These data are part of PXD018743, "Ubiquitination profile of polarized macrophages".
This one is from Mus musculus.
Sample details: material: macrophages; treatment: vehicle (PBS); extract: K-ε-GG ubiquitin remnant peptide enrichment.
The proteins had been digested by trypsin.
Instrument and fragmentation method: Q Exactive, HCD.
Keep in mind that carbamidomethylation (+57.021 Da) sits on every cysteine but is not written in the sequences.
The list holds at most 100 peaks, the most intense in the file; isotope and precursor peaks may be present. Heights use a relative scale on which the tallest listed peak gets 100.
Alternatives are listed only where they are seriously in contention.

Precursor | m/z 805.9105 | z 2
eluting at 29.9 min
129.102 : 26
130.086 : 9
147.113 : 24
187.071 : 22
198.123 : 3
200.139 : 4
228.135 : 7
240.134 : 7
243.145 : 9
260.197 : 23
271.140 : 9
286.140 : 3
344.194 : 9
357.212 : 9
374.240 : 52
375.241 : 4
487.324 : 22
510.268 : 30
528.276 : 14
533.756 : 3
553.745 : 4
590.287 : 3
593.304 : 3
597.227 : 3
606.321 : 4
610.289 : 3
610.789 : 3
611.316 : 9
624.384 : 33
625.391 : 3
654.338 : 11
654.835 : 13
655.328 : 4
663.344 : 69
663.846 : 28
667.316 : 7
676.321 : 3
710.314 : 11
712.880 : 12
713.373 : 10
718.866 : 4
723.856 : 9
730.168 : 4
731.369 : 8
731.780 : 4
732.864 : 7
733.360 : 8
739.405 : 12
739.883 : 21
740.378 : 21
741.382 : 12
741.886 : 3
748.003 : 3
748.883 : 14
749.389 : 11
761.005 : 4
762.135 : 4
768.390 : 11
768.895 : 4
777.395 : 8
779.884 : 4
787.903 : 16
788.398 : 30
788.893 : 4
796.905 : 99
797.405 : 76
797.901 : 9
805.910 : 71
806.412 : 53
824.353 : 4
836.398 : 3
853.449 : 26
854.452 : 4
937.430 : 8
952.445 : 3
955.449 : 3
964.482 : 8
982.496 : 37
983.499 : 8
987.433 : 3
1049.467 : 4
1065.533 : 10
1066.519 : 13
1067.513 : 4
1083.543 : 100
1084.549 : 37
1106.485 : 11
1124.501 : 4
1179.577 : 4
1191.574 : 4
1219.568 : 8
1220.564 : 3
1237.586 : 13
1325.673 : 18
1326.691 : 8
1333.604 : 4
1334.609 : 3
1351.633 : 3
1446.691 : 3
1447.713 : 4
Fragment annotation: 147.11 -> y1 +K, 260.20 -> y2 +L, 374.24 -> y3 +N, 487.32 -> y4 +I, 624.38 -> y5 +H, 739.41 -> y6 +D, 853.45 -> y7 +N, 982.50 -> y8 +E, 1083.54 -> y9 +T, 1325.67 -> y10 +K[GG], 663.34 -> y10^2, 712.88 -> y11^2 +V, 187.07 -> b2 +EG, 286.14 -> b3 +V, 528.28 -> b4 +K[GG], 987.43 -> b8, 1124.50 -> b9 +H, 1237.59 -> b10 +I, 1351.63 -> b11 +N, 676.32 -> b11^2, 732.86 -> b12^2 +L, 129.10 -> y1-H2O, 130.09 -> y1-NH3, 357.21 -> y3-NH3, 964.48 -> y8-H2O, 1065.53 -> y9-H2O, 1066.52 -> y9-NH3, 533.76 -> y9-NH3^2, 654.34 -> y10-H2O^2, 654.84 -> y10-NH3^2, 510.27 -> b4-H2O, 611.32 -> b5-H2O, 1106.49 -> b9-H2O, 553.75 -> b9-H2O^2, 1219.57 -> b10-H2O, 610.29 -> b10-H2O^2, 610.79 -> b10-NH3^2, 1333.60 -> b11-H2O, 667.32 -> b11-H2O^2, 1446.69 -> b12-H2O, 723.86 -> b12-H2O^2, 796.91 -> p-H2O^2, 805.91 -> p^2, 200.14 -> internal IN-CO, 228.14 -> internal IN, 344.19 -> internal K[GG]T, 375.24 -> y3 13C, 625.39 -> y5 13C, 663.85 -> y10^2 13C, 733.36 -> b12^2 13C, 797.41 -> p-H2O^2 13C, 797.90 -> p-H2O^2 13C2, 806.41 -> p^2 13C, 854.45 -> y7 13C, 983.50 -> y8 13C, 1067.51 -> y9-NH3 13C, 1084.55 -> y9 13C, 1220.56 -> b10-H2O 13C, 1334.61 -> b11-H2O 13C
Likeliest peptide: EGVK[GG]TENDHINLK (very strong, 99%)
Modifications: a diglycine remnant of ubiquitin on K4
Molecular formula: C67H111N21O25
Calculated monoisotopic mass: 1609.8060 Da
Precursor mass error: +0.3 ppm